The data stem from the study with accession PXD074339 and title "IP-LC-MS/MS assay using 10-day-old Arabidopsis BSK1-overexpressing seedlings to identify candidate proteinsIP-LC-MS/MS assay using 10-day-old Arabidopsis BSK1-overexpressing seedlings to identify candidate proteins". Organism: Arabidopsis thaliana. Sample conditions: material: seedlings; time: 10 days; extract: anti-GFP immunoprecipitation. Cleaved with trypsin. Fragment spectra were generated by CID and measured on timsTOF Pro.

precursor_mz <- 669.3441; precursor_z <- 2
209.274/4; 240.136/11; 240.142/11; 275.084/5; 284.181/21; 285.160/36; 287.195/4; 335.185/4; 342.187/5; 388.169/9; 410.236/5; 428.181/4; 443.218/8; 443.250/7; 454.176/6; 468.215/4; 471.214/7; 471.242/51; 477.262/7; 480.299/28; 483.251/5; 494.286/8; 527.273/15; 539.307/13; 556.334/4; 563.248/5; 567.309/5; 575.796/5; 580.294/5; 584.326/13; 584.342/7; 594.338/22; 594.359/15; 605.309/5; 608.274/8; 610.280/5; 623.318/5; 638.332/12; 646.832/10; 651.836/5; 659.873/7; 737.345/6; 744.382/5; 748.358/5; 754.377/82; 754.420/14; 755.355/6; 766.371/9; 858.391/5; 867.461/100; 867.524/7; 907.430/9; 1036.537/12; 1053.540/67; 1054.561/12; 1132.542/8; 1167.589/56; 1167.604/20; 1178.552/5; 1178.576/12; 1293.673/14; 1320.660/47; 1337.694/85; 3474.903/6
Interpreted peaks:
- 480.30: y4
- 594.34: y5 +N
- 754.38: y6 +C(+57.02)
- 867.46: y7 +I
- 1053.54: y8 +W
- 527.27: y8(2+)
- 1167.59: y9 +N
- 285.16: b2 +(+57.02)-IN
- 471.24: b3 +W
- 584.33: b4 +I
- 858.39: b6 +C(+57.02)N
- 737.35: y6-NH3
- 443.25: a3
- 556.33: a4
- 1337.69: parent
- 275.08: internal-C(+57.02)N
- 388.17: internal-IC(+57.02)N
Rank 1: (+57.02)-INWIC(+57.02)NPVHK
Probability correct: 0.85
Could also be: none close
Modifications: carbamidomethylation on the N-terminus and carbamidomethylation on C5
Calculated mass: 1336.6710 Da
Intensity explained: 59%
Bonds covered: 6 of 9